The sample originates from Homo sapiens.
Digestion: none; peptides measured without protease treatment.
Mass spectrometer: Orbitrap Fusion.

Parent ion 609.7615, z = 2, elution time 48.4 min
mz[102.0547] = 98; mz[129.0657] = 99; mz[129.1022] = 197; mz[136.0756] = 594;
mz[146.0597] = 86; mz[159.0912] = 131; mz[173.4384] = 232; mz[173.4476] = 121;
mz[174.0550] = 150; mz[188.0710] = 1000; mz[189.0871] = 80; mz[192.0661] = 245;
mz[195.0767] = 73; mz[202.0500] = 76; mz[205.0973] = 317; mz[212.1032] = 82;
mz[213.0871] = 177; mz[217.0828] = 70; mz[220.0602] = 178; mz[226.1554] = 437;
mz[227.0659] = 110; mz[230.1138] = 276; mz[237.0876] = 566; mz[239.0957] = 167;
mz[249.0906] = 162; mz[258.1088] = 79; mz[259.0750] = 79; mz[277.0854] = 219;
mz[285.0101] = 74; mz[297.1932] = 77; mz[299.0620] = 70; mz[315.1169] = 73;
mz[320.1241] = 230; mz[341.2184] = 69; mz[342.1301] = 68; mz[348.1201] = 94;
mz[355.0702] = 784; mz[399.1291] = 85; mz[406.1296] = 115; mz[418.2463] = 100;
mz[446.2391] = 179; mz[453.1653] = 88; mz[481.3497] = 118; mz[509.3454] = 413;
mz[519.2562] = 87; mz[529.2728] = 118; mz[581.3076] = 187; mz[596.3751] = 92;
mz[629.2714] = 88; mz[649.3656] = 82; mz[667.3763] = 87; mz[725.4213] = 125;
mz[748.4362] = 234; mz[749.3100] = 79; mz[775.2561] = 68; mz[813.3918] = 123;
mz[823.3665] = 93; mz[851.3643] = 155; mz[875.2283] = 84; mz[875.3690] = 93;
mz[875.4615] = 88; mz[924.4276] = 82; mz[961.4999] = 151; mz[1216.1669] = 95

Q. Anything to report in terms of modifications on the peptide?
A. Yes. Mods: oxidation on M1.

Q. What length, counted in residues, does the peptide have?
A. Number of residues: 9.

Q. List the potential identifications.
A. M[+15.9949]EEPKGYYW
Confidence: firm

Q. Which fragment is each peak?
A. 102.0547 E immonium; 136.0756 Y immonium; 159.0912 W immonium; 205.0973 y1; 213.0871 b2-64; 249.0906 a2; 259.0750 b2-18; 277.0854 b2; 342.1301 b3-64; 406.1296 b3; 813.3918 y6; 823.3665 a7; 851.3643 b7; 924.4276 y7-18

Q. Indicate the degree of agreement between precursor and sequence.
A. m/z (calc) = 609.7604; error = +1.8 ppm.